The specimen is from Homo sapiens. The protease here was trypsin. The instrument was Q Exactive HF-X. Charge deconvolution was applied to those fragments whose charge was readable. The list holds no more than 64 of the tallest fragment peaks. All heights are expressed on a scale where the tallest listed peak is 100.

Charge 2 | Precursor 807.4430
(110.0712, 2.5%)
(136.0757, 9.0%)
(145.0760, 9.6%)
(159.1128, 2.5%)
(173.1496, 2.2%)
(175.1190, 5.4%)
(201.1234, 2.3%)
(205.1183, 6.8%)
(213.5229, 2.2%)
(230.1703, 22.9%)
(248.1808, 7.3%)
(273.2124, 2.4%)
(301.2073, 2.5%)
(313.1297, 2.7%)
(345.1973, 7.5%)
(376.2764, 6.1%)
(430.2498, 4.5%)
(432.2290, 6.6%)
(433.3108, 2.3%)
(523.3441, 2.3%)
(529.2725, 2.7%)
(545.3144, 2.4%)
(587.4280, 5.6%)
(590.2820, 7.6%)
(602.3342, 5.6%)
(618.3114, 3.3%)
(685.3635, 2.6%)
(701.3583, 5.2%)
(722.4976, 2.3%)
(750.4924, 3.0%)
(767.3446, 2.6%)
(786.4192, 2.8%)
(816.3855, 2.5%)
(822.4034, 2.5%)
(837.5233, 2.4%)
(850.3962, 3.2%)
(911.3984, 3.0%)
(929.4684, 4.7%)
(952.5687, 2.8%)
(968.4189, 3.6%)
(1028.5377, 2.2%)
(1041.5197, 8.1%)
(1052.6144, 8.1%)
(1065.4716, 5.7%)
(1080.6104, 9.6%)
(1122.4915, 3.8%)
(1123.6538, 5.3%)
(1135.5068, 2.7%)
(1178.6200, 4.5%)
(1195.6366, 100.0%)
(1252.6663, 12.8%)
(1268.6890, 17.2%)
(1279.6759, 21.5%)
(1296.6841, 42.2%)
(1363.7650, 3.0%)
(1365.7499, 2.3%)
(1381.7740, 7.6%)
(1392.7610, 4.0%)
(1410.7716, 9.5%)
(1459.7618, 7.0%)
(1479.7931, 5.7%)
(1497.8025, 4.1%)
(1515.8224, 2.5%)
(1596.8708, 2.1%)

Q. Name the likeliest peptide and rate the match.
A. [TMT6plex]-K[TMT6plex]YSNEDTLSV (0.99)

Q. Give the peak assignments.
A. 136.0757 -> immonium Y; 201.1234 -> int LS; 205.1183 -> y2+; 230.1703 -> tag ion; 587.4280 -> b1+; 722.4976 -> a2+; 750.4924 -> b2+; 837.5233 -> b3+; 1052.6144 -> a5+; 1080.6104 -> b5+; 1178.6200 -> b6-NH3+; 1195.6366 -> b6+; 1268.6890 -> a7+; 1296.6841 -> b7+

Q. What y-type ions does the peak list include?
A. y2.

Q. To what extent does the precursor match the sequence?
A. Calculated m/z 807.4430 implies an error of 0.0 ppm.